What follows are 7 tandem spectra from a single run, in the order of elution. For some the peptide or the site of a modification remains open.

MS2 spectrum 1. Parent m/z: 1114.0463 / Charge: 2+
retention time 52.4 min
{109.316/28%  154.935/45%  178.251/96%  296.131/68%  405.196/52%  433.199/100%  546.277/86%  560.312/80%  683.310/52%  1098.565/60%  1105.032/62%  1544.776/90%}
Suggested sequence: SAHHIHSASSNPDINVVDAQK (high)
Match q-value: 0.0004
Measured neutral mass: 2226.078 Da
Order taken from the database: S1-H3, S7-N11, P12-V16, V17-K21
Ion assignments: 433.199 -> b4; 1544.776 -> y15; 546.277 -> b5; 560.312 -> y5; 296.131 -> b3; 1105.032 -> precursor-18^2; 1098.565 -> y10

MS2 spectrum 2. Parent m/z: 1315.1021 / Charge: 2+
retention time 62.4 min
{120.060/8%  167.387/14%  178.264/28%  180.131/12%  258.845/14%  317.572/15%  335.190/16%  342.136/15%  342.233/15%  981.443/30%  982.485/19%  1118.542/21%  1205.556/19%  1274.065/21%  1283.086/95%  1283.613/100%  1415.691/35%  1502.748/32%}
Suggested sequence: [+42.0106]-M[+15.9949]ESQQLSQHSPISHGSAC[+71.0371]ASVTSK (low)
Measured neutral mass: 2628.190 Da
Ion assignments: 1415.691 -> y14; 1502.748 -> y15; 1118.542 -> y11; 1205.556 -> y12; 335.190 -> y3

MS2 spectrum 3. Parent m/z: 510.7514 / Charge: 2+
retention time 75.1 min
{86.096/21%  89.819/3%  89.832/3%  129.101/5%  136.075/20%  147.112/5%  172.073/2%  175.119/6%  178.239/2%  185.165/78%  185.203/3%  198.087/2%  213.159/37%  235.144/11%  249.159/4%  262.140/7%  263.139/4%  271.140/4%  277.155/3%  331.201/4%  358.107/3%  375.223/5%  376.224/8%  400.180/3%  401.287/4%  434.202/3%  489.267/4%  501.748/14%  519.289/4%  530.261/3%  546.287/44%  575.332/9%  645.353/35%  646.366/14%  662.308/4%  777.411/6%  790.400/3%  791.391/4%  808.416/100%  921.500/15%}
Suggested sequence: QDMAC[+71.0371]LIR (high)
Measured neutral mass: 1019.488 Da
Ion assignments: 86.096 -> immonium L/I; 501.748 -> precursor-18^2; 646.366 -> y5; 575.332 -> y4; 175.119 -> y1; 777.411 -> y6; 401.287 -> y3; 358.107 -> b3-17

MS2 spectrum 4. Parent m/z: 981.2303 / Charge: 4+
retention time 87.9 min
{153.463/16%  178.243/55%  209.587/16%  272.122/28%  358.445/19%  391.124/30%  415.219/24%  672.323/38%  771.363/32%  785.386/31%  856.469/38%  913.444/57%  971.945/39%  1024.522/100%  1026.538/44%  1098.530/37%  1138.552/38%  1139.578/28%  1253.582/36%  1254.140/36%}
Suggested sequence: AMKDPEVAAIM[+15.9949]QDPVM[+15.9949]QSILQQAQQNPAALQEHMK (low)
Measured neutral mass: 3920.892 Da
Ion assignments: 1024.522 -> y9; 913.444 -> b9; 1026.538 -> b10; 1138.552 -> y10; 672.323 -> y5; 771.363 -> b7; 785.386 -> y6; 415.219 -> y3

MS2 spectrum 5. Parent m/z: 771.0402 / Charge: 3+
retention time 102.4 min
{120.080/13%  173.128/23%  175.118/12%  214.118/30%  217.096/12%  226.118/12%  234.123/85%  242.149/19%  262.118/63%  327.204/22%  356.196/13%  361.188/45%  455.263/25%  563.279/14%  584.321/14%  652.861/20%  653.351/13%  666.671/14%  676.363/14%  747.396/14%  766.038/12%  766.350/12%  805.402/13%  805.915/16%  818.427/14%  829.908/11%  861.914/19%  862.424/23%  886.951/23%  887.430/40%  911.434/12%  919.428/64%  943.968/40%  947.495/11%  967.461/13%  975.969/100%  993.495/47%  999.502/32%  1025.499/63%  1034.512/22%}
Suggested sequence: NFVIDEC[+71.0371]DKVLEELDM[+15.9949]RR (high)
Measured neutral mass: 2310.099 Da
Ion assignments: 975.969 -> y15^2; 234.123 -> a2; 919.428 -> y14^2; 262.118 -> b2; 1025.499 -> y16^2; 361.188 -> b3; 887.430 -> y14-64^2; 943.968 -> y15-64^2; 652.861 -> y10^2; 861.914 -> y13^2; 967.461 -> y15-17^2; 120.080 -> immonium F; 175.118 -> y1; 829.908 -> y13-64^2

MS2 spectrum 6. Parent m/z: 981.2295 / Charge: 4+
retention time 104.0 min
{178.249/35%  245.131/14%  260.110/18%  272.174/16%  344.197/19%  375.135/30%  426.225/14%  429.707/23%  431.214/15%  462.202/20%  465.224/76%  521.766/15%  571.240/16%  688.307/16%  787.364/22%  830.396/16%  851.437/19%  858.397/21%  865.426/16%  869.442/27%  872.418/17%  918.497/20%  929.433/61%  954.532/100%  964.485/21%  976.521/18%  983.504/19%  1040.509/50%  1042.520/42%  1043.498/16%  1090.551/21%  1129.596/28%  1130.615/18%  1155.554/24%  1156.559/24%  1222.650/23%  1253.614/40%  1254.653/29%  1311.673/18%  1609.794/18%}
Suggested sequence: AM[+15.9949]KDPEVAAIMQDPVMQSILQQAQQNPAALQEHM[+15.9949]K (high)
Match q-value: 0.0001
Measured neutral mass: 3920.889 Da
Order taken from the database: A1-D4, P5-E6, M11-D13, P14-V15, M16-Q21, Q22-N26, P27-A28, A29-E32, H33-K35
Ion assignments: 465.224 -> b9^2; 929.433 -> b9; 1040.509 -> y9; 1042.520 -> b10; 1253.614 -> y22^2; 375.135 -> int MQD; 1156.559 -> b11-17; 1155.554 -> y20^2; 429.707 -> b8^2; 787.364 -> b7; 858.397 -> b8; 462.202 -> b4; 976.521 -> y9-64; 1609.794 -> y14; 872.418 -> y7; 688.307 -> b6; 521.766 -> b10^2; 431.214 -> y3; 245.131 -> int IM

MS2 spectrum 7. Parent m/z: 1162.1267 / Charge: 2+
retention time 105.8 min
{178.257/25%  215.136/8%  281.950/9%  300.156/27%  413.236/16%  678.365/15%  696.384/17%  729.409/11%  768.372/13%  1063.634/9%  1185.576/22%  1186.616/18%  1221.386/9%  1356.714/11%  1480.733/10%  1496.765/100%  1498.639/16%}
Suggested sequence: LGEIVTTIPTIGFNVETVEYK (high)
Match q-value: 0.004
Measured neutral mass: 2322.239 Da
Order taken from the database: L1-E3, V5-I8, P9-I11, G12-V15, E16-K21
Ion assignments: 1496.765 -> y13; 300.156 -> b3; 1185.576 -> y10; 696.384 -> b7-18; 413.236 -> b4; 768.372 -> y6

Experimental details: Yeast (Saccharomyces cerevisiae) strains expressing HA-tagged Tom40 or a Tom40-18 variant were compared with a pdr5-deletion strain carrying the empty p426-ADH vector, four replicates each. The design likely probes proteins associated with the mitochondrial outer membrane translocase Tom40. Sample details: organism: Saccharomyces cerevisiae. Digested with trypsin. The method of fragmentation was HCD.